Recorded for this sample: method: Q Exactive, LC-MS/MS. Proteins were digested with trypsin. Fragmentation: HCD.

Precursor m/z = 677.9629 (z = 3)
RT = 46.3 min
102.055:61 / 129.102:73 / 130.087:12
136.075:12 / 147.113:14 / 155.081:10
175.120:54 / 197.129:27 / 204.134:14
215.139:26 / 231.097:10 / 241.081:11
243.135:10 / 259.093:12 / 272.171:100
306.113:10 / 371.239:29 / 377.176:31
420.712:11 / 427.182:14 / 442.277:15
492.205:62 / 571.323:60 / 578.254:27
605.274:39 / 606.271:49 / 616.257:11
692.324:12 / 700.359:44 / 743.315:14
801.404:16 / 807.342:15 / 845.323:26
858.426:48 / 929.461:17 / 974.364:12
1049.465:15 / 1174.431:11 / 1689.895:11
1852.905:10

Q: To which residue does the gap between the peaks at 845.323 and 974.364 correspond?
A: The difference is 129.041, which corresponds to glutamate (E), residue mass 129.043.

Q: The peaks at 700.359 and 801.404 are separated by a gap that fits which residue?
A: The two peaks differ by 101.045; this matches threonine (T), residue mass 101.048.

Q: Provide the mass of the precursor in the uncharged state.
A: 2030.867 Da, i.e. (m/z − 1.00728) × 3.

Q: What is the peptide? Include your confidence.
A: KAN(deam)DGEGGDEEAGTEEAVPR, 0.99

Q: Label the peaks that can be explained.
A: 102.055 = immonium E, 175.120 = y1, 197.129 = internal VP, 231.097 = internal TE, 241.081 = internal EE-H2O, 259.093 = internal EE, 272.171 = y2, 371.239 = y3, 420.712 = y8-H2O++, 442.277 = y4, 571.323 = y5, 616.257 = b6, 700.359 = y6, 801.404 = y7, 845.323 = b9, 858.426 = y8, 929.461 = y9, 974.364 = b10, 1174.431 = b12

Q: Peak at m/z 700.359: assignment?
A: The peak at m/z 700.359 belongs to y6, i.e. the last 6 residues (EEAVPR), charge 1+.

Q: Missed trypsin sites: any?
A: Missed cleavages: 1; C-terminal to K1.

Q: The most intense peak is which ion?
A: For m/z 272.171, the assignment is y2: the last 2 residues (PR), charge 1+.

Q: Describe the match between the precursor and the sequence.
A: Compared with the calculated m/z (677.9628), the error amounts to +0.2 ppm.